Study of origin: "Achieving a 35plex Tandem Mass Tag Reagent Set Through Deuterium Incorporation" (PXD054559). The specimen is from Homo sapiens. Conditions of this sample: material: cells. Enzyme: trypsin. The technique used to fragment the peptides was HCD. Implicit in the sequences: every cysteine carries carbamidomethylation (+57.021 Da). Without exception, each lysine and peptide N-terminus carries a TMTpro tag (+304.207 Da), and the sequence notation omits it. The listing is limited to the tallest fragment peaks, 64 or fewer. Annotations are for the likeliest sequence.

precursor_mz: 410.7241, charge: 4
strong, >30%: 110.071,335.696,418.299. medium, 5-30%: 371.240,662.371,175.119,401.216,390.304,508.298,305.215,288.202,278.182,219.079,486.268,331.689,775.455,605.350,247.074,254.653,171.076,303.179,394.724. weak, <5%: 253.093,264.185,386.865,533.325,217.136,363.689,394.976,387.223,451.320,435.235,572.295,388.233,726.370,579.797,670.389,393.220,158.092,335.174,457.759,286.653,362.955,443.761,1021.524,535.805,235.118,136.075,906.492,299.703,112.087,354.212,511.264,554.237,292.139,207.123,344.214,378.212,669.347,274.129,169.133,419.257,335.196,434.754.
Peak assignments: 175.119 is y1 +R, 288.202 is y2 +L, 435.235 is y3 +M[Oxidation], 572.295 is y4 +H, 286.653 is y4^2, 669.347 is y5 +P, 726.370 is y6 +G, 363.689 is y6^2, 418.299 is b1 +L, 278.182 is b2^2 +H, 670.389 is b3 +D, 335.696 is b3^2, 401.216 is b4^2 +M, 457.759 is b5^2 +L, 486.268 is b6^2 +G, 158.092 is y1-NH3, 371.240 is y3-CH4SO, 508.298 is y4-CH4SO, 254.653 is y4-CH4SO^2, 605.350 is y5-CH4SO, 662.371 is y6-CH4SO, 331.689 is y6-CH4SO^2, 775.455 is y7-CH4SO, 906.492 is y8-CH4SO, 1021.524 is y9-CH4SO, 390.304 is a1, 394.724 is prec-CH4SO^4, 207.123 is internal PH-CO, 219.079 is internal DM-CO, 235.118 is internal PH, 247.074 is internal DM, 253.093 is internal HD, 292.139 is internal GPH, 110.071 is imm. H, 112.087 is imm. R-NH3, 305.215 is intact tag, 394.976 is prec-CH4SO^4 M+1
Peptide: LHDMLGPHM[Oxidation]LR, secure
Calculated mass: 1638.8659 Da
Error: +0.9 ppm
Matched intensity: 85%
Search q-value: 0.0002
Protein: Chromodomain-helicase-DNA-binding protein 4 (CHD4, Q14839)
Location: 946-956
Taxon: Homo sapiens
Precursor neutral mass: 1638.867 Da
Residues whose order the peaks leave open: none